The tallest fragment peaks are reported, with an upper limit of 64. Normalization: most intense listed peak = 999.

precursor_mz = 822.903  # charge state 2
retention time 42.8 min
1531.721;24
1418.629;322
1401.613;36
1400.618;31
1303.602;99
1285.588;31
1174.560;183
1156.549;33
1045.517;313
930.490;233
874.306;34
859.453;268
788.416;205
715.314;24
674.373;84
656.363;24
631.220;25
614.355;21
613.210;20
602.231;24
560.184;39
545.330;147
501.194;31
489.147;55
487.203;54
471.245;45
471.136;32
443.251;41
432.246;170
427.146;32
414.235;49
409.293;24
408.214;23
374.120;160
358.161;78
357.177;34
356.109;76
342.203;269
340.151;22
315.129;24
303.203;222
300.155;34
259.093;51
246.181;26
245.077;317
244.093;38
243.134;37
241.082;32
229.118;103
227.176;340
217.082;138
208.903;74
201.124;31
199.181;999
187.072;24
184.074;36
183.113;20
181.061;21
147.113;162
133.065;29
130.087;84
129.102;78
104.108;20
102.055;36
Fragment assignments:
147.113 y1 +K
246.181 y2 +V
303.203 y3 +G
432.246 y4 +E
545.330 y5 +L
674.373 y6 +E
788.416 y7 +N
859.453 y8 +A
930.490 y9 +A
1045.517 y10 +D
1174.560 y11 +E
1303.602 y12 +E
1418.629 y13 +D
1531.721 y14 +L
227.176 b2 +LL
342.203 b3 +D
471.245 b4 +E
715.314 b6 +ED
129.102 y1-H2O
130.087 y1-NH3
414.235 y4-H2O
656.363 y6-H2O
1156.549 y11-H2O
1285.588 y12-H2O
1400.618 y13-H2O
1401.613 y13-NH3
199.181 a2
443.251 a4
187.072 internal DA
201.124 internal LD-CO
217.082 internal DE-CO
229.118 internal LD
241.082 internal EE-H2O
243.134 internal EL
244.093 internal NE
245.077 internal DE
259.093 internal EE
300.155 internal LEG
315.129 internal ANE
340.151 internal LDE-H2O
356.109 internal DEE-H2O
357.177 internal NEL
358.161 internal LDE
374.120 internal DEE
487.203 internal LDEE
489.147 internal DEED
102.055 imm E
Assignment: LLDEEDAANELEGVK (confidence 0.99)
Formula: C69H113N17O29
Monoisotopic mass: 1643.7890 Da
Bonds covered: 14 of 14
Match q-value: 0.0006
Observed mass: 1643.791 Da
Order not fixed by the main ion series: none

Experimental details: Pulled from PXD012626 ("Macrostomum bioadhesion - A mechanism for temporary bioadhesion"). organism=Macrostomum lignano. The protein sample was treated with trypsin for digestion. Run on Q Exactive, fragmented with HCD.